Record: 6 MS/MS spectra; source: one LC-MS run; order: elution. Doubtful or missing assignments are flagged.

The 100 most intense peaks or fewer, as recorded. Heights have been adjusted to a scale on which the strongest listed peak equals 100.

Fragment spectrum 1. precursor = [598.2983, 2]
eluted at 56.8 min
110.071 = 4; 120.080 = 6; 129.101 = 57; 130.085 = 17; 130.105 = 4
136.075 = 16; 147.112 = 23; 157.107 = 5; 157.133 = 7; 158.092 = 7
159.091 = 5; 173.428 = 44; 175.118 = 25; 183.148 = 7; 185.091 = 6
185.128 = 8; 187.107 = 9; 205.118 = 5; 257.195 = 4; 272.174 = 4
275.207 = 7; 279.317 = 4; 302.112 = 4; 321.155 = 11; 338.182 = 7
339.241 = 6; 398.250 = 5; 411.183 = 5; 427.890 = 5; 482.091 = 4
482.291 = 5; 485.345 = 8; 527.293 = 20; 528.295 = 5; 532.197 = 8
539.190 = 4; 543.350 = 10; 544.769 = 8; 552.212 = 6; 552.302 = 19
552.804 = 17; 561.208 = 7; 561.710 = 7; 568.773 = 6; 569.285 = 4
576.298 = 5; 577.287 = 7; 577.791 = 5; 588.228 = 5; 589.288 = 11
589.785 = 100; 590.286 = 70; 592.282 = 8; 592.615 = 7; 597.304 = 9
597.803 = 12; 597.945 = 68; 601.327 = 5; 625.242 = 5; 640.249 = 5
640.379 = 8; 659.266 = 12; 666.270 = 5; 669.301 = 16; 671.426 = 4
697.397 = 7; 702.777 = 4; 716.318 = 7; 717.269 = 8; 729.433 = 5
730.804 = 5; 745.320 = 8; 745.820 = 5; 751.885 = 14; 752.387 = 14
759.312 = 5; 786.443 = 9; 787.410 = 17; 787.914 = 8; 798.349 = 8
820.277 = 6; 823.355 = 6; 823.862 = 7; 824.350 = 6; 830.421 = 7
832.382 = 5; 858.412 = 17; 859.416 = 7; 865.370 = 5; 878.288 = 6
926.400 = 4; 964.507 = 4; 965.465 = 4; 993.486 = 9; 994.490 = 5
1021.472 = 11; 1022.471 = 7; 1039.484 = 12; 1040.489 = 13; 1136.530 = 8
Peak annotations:
| m/z | ion |
|---|---|
| 175.12 | y_1 +R |
| 338.18 | y_2 +Y |
| 669.30 | y_5 +IGC[+58.0055] |
| 798.35 | y_6 +E |
| 926.40 | y_7 +Q |
| 1039.48 | y_8 +L |
| 398.25 | b_3 +RLQ |
| 527.29 | b_4 +E |
| 640.38 | b_5 +I |
| 697.40 | b_6 +G |
| 858.41 | b_7 +C[+58.0055] |
| 1021.47 | b_8 +Y |
| 157.11 | y_1-H2O |
| 158.09 | y_1-NH3 |
| 321.16 | y_2-NH3 |
| 539.19 | y_4-NH3 |
| 830.42 | a_7 |
| 993.49 | a_8 |
| 589.29 | prec-H2O^2 |
| 589.79 | prec-NH3^2 |
| 136.08 | immonium Y |
| 528.30 | b_4 13C |
| 590.29 | prec-NH3^2 13C |
| 859.42 | b_7 13C |
| 994.49 | a_8 13C |
| 1022.47 | b_8 13C |
| 1040.49 | y_8 13C |
Possible sequences:
#1 RLQEIGC[+58.0055]YR [high]

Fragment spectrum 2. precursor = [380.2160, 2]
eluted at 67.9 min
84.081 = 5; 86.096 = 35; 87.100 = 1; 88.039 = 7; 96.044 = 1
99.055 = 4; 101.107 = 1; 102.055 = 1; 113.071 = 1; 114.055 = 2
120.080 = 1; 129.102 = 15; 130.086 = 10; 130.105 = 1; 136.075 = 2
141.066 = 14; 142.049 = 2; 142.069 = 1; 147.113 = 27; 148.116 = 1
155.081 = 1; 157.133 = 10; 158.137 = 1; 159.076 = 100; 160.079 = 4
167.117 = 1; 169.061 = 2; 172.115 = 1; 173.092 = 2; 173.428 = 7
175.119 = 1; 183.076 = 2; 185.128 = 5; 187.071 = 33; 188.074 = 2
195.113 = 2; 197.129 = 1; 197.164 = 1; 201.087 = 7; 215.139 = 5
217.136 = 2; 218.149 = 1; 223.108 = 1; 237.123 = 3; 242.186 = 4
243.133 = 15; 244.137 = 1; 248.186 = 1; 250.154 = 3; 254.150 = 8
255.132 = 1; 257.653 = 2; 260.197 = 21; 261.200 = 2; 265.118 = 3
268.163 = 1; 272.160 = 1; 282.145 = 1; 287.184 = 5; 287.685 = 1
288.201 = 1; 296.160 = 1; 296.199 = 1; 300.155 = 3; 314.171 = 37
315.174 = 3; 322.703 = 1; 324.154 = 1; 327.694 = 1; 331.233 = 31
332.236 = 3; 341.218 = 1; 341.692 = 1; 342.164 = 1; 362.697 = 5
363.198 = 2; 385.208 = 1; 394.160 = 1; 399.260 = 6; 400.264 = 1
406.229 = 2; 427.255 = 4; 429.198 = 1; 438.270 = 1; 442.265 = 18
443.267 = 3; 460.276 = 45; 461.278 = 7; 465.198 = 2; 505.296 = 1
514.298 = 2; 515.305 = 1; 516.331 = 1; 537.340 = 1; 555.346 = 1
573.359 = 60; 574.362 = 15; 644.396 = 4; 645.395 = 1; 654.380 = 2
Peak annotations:
| m/z | ion |
|---|---|
| 147.11 | y_1 +K |
| 260.20 | y_2 +L |
| 331.23 | y_3 +A |
| 460.28 | y_4 +E |
| 573.36 | y_5 +L |
| 287.18 | y_5^2 |
| 644.40 | y_6 +A |
| 322.70 | y_6^2 |
| 187.07 | b_2 +DA |
| 300.16 | b_3 +L |
| 429.20 | b_4 +E |
| 129.10 | y_1-H2O |
| 130.09 | y_1-NH3 |
| 242.19 | y_2-H2O |
| 442.27 | y_4-H2O |
| 555.35 | y_5-H2O |
| 169.06 | b_2-H2O |
| 282.15 | b_3-H2O |
| 88.04 | a_1 |
| 159.08 | a_2 |
| 272.16 | a_3 |
| 157.13 | internal AL-CO |
| 173.09 | internal EA-CO |
| 183.08 | internal EA-H2O |
| 185.13 | internal AL |
| 201.09 | internal EA |
| 215.14 | internal LE-CO |
| 243.13 | internal LE |
| 296.16 | internal ALE-H2O |
| 314.17 | internal ALE |
| 385.21 | internal ALEA |
| 427.26 | internal LEAL |
| 84.08 | immonium K-NH3 |
| 86.10 | immonium L/I |
| 101.11 | immonium K |
| 102.06 | immonium E |
| 87.10 | immonium L/I 13C |
| 130.11 | y_1-H2O 13C |
| 148.12 | y_1 13C |
| 158.14 | internal AL-CO 13C |
| 160.08 | a_2 13C |
| 188.07 | b_2 13C |
| 244.14 | internal LE 13C |
| 261.20 | y_2 13C |
| 287.69 | y_5^2 13C |
| 315.17 | internal ALE 13C |
| 332.24 | y_3 13C |
| 443.27 | y_4-H2O 13C |
| 461.28 | y_4 13C |
| 574.36 | y_5 13C |
| 645.40 | y_6 13C |
Possible sequences:
#1 DALEALK [low]
#2 DAIEALK [low]
The I/L forms fit the peaks equally well.

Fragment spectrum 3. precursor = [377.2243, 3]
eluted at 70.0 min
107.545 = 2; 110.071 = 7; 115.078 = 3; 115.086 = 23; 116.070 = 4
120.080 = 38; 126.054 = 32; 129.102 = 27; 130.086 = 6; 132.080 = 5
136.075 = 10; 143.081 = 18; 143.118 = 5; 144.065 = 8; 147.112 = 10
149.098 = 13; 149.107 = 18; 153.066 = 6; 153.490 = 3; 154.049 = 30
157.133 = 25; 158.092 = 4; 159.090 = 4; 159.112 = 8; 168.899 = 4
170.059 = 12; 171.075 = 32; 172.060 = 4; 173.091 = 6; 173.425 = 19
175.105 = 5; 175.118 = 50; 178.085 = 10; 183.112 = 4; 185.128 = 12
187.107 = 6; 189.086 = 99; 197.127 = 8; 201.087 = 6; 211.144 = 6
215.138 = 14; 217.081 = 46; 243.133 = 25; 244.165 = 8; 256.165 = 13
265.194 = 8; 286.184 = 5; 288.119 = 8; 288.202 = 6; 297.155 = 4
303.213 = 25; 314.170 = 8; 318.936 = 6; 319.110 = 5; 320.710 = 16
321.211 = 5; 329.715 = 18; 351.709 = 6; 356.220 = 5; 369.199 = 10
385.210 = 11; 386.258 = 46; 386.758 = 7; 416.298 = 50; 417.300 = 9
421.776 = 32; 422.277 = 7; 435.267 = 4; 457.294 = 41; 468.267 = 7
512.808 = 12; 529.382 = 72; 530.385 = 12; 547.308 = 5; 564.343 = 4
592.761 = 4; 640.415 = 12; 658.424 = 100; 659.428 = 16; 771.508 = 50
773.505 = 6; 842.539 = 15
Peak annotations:
| m/z | ion |
|---|---|
| 175.12 | y_1 +R |
| 303.21 | y_2 +K |
| 416.30 | y_3 +I |
| 529.38 | y_4 +L |
| 265.19 | y_4^2 |
| 658.42 | y_5 +E |
| 329.72 | y_5^2 |
| 771.51 | y_6 +L |
| 386.26 | y_6^2 |
| 842.54 | y_7 +A |
| 421.78 | y_7^2 |
| 457.29 | y_8^2 +A |
| 217.08 | b_2 +SE |
| 288.12 | b_3 +A |
| 158.09 | y_1-NH3 |
| 286.18 | y_2-NH3 |
| 640.42 | y_5-H2O |
| 320.71 | y_5-H2O^2 |
| 512.81 | y_9-H2O^2 |
| 189.09 | a_2 |
| 115.09 | internal AA-CO |
| 143.08 | internal AA |
| 157.13 | internal AL-CO |
| 173.09 | internal EA-CO |
| 185.13 | internal AL |
| 201.09 | internal EA |
| 215.14 | internal LE-CO |
| 243.13 | internal LE |
| 256.17 | internal AAL |
| 314.17 | internal ALE |
| 356.22 | internal LEL |
| 385.21 | internal EAAL |
| 321.21 | y_5-H2O^2 13C |
| 386.76 | y_6^2 13C |
| 417.30 | y_3 13C |
| 422.28 | y_7^2 13C |
| 530.39 | y_4 13C |
| 659.43 | y_5 13C |
Possible sequences:
#1 SEAALELIKR [very high]

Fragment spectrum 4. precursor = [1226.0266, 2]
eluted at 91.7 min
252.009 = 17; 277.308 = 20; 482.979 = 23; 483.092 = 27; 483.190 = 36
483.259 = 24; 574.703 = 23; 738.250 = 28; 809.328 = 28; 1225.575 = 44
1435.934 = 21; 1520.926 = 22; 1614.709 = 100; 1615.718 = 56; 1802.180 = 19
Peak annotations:
| m/z | ion |
|---|---|
| 1614.71 | y_14 |
| 738.25 | b_7 |
| 1615.72 | y_14 13C |
Possible sequences:
#1 YGADTDDVPSSYDQAAYDQEIK [low]

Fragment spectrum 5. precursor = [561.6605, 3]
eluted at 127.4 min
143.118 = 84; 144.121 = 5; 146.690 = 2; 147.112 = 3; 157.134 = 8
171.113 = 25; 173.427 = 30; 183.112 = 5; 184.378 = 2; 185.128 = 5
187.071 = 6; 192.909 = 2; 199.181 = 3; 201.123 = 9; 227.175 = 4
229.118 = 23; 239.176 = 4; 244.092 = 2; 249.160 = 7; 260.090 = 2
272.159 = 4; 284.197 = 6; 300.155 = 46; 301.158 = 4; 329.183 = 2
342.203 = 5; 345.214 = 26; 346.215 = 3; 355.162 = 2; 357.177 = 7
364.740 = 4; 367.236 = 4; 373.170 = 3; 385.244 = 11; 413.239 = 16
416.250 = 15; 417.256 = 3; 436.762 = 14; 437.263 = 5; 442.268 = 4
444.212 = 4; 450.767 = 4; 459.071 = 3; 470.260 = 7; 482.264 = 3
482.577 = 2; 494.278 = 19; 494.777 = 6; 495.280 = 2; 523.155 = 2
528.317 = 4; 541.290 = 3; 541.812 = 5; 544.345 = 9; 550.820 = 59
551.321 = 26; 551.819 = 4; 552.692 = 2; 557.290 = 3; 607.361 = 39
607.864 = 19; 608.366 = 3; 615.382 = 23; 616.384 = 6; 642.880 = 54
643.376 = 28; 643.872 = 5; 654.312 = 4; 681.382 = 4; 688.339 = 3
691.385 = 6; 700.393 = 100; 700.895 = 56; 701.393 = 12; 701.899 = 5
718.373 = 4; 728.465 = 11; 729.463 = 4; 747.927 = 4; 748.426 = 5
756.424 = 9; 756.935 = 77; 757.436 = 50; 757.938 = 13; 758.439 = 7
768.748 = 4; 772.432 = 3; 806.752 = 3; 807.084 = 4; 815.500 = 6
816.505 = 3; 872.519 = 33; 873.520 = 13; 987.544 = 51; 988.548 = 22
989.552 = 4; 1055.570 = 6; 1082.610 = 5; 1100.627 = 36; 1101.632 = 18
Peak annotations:
| m/z | ion |
|---|---|
| 147.11 | y_1 +K |
| 345.21 | y_3 +PT |
| 416.25 | y_4 +A |
| 544.35 | y_5 +K |
| 615.38 | y_6 +A |
| 728.47 | y_7 +I |
| 364.74 | y_7^2 |
| 815.50 | y_8 +S |
| 872.52 | y_9 +G |
| 436.76 | y_9^2 |
| 987.54 | y_10 +D |
| 494.28 | y_10^2 |
| 1100.63 | y_11 +L |
| 550.82 | y_11^2 |
| 607.36 | y_12^2 +I |
| 642.88 | y_13^2 +A |
| 700.39 | y_14^2 +D |
| 756.94 | y_15^2 +I |
| 171.11 | b_2 +GI |
| 284.20 | b_3 +I |
| 470.26 | b_5 +DA |
| 1082.61 | y_11-H2O |
| 541.81 | y_11-H2O^2 |
| 691.39 | y_14-H2O^2 |
| 747.93 | y_15-H2O^2 |
| 748.43 | y_15-NH3^2 |
| 143.12 | a_2 |
| 442.27 | a_5 |
| 157.13 | internal AI-CO |
| 183.11 | internal SI-H2O |
| 185.13 | internal AI |
| 187.07 | internal DA |
| 199.18 | internal II-CO |
| 201.12 | internal SI |
| 227.18 | internal II |
| 229.12 | internal ID |
| 272.16 | internal SIA |
| 300.16 | internal IDA |
| 329.18 | internal GSIA |
| 342.20 | internal IID |
| 373.17 | internal LDGS |
| 413.24 | internal IIDA |
| 144.12 | a_2 13C |
| 301.16 | internal IDA 13C |
| 346.22 | y_3 13C |
| 417.26 | y_4 13C |
| 437.26 | y_9^2 13C |
| 494.78 | y_10^2 13C |
| 495.28 | y_10^2 13C2 |
| 551.32 | y_11^2 13C |
| 551.82 | y_11^2 13C2 |
| 607.86 | y_12^2 13C |
| 608.37 | y_12^2 13C2 |
| 616.38 | y_6 13C |
| 643.38 | y_13^2 13C |
| 643.87 | y_13^2 13C2 |
| 700.90 | y_14^2 13C |
| 701.39 | y_14^2 13C2 |
| 701.90 | y_14^2 13C3 |
| 729.46 | y_7 13C |
| 757.44 | y_15^2 13C |
| 757.94 | y_15^2 13C2 |
| 758.44 | y_15^2 13C3 |
| 816.51 | y_8 13C |
| 873.52 | y_9 13C |
| 988.55 | y_10 13C |
| 989.55 | y_10 13C2 |
| 1101.63 | y_11 13C |
Possible sequences:
#1 GIIDAILDGSIAKAPTK [very high]

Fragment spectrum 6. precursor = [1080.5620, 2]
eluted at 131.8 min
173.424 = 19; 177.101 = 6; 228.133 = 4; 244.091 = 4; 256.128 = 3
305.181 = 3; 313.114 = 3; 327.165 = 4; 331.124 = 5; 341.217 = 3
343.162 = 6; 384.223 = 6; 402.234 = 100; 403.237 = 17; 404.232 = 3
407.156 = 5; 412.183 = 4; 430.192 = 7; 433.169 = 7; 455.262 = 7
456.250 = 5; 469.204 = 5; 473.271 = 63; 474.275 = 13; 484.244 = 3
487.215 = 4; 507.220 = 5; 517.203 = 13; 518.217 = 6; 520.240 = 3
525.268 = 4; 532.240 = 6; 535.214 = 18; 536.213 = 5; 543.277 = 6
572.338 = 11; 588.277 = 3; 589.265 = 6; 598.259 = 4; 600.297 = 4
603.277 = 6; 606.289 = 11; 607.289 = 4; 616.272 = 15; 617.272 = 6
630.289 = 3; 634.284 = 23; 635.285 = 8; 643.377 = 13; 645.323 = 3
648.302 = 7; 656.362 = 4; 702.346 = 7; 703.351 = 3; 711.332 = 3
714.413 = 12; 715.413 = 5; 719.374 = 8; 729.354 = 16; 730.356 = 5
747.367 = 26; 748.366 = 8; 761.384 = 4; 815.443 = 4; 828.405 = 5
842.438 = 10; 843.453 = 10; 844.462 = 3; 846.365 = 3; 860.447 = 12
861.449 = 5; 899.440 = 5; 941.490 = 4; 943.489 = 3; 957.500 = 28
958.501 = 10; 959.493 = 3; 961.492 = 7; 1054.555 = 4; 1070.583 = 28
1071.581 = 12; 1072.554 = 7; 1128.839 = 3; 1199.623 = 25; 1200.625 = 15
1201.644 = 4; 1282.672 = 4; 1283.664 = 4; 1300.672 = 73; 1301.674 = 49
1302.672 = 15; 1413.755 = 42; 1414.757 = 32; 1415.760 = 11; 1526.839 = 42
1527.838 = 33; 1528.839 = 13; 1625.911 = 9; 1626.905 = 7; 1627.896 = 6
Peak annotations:
| m/z | ion |
|---|---|
| 305.18 | y_3 +GTK |
| 402.23 | y_4 +P |
| 473.27 | y_5 +A |
| 572.34 | y_6 +V |
| 643.38 | y_7 +A |
| 714.41 | y_8 +A |
| 843.45 | y_9 +E |
| 957.50 | y_10 +N |
| 1070.58 | y_11 +L |
| 1199.62 | y_12 +E |
| 1300.67 | y_13 +T |
| 1413.76 | y_14 +I |
| 1526.84 | y_15 +L |
| 1625.91 | y_16 +V |
| 407.16 | b_4 |
| 535.21 | b_6 +GA |
| 634.28 | b_7 +V |
| 747.37 | b_8 +L |
| 860.45 | b_9 +I |
| 961.49 | b_10 +T |
| 384.22 | y_4-H2O |
| 455.26 | y_5-H2O |
| 456.25 | y_5-NH3 |
| 1282.67 | y_13-H2O |
| 517.20 | b_6-H2O |
| 616.27 | b_7-H2O |
| 729.35 | b_8-H2O |
| 842.44 | b_9-H2O |
| 943.49 | b_10-H2O |
| 177.10 | a_2 |
| 507.22 | a_6 |
| 606.29 | a_7 |
| 719.37 | a_8 |
| 228.13 | internal LN |
| 244.09 | internal NE |
| 256.13 | internal PGT |
| 327.17 | internal APGT |
| 331.12 | internal SDGA |
| 341.22 | internal GAVL |
| 343.16 | internal DGAV |
| 403.24 | y_4 13C |
| 474.28 | y_5 13C |
| 536.21 | b_6 13C |
| 607.29 | a_7 13C |
| 617.27 | b_7-H2O 13C |
| 635.29 | b_7 13C |
| 715.41 | y_8 13C |
| 730.36 | b_8-H2O 13C |
| 748.37 | b_8 13C |
| 844.46 | y_9 13C |
| 861.45 | b_9 13C |
| 958.50 | y_10 13C |
| 1071.58 | y_11 13C |
| 1200.63 | y_12 13C |
| 1301.67 | y_13 13C |
| 1302.67 | y_13 13C2 |
| 1414.76 | y_14 13C |
| 1415.76 | y_14 13C2 |
| 1527.84 | y_15 13C |
| 1528.84 | y_15 13C2 |
| 1626.91 | y_16 13C |
| 1627.90 | y_16 13C2 |
Possible sequences:
#1 GFSDGAVLITELNEAAVAPGTK [very high]

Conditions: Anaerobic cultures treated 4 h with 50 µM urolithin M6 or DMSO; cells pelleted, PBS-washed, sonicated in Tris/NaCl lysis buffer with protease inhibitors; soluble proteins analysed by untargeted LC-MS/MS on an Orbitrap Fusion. Sample conditions: material: cell lysate; treatment: vehicle (DMSO); time: 4 h. The protein sample was treated with trypsin for digestion. Data acquired on Orbitrap Fusion.